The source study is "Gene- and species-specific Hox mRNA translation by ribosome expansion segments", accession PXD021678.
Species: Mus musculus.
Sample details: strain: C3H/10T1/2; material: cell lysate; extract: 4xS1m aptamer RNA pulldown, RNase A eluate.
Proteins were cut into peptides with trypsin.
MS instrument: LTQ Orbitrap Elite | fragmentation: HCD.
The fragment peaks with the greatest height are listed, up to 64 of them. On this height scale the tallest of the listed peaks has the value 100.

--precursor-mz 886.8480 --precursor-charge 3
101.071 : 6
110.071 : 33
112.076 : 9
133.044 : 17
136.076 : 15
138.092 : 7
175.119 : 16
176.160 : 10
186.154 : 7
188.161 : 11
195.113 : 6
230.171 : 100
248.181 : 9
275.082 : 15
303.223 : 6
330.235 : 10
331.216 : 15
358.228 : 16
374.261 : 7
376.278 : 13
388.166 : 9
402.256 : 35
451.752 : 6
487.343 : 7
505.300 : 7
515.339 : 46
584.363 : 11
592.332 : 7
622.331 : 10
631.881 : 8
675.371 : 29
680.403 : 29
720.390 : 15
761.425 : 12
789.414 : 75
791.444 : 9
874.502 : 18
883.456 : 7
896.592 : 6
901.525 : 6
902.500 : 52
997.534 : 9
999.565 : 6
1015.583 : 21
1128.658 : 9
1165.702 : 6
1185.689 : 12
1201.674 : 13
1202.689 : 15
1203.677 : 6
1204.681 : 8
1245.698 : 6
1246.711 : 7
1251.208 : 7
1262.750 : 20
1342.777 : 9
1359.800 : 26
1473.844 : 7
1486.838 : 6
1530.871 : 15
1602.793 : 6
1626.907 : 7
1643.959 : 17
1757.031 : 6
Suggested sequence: [TMT6plex]-TAIC[Carbamidomethyl]NLILGNPPSK[TMT6plex]VYGNIR [0.99]
PTMs: a TMT 6/10/11-plex tag on the N-terminus, carbamidomethylation on C4 and a TMT 6/10/11-plex tag on K14 | Elemental formula: C113[13C]8H202N30[15N]2O32S | Calculated monoisotopic mass: 2657.5093 Da | Mass error: +4.8 ppm | Explained intensity: 69% | Cleavages seen: 14 of 19 | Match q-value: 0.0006 | Source protein: RNA-binding protein PNO1 (Pno1, Q9CPS7) | Location: 219-238 | Taxon: Mus musculus
Peak identities:
imm(C(cam)): 133.044
imm(Y): 136.076
y1: 175.119
int PP: 195.113
tag ion: 230.171
int C[Carbamidomethyl]N: 275.082
a1: 303.223
b1: 331.216
a2: 374.261
int IC[Carbamidomethyl]N: 388.166
b2: 402.256
a3: 487.343
b3: 515.339
y5: 622.331
y9(2+): 631.881
b4: 675.371
y10(2+): 680.403
b5: 789.414
a6: 874.502
b6: 902.500
b7: 1015.583
b8: 1128.658
y8: 1165.702
b9: 1185.689
y9: 1262.750
y10-NH3: 1342.777
y10: 1359.800
y11: 1473.844
y12: 1530.871
y13-NH3: 1626.907
y13: 1643.959
y14: 1757.031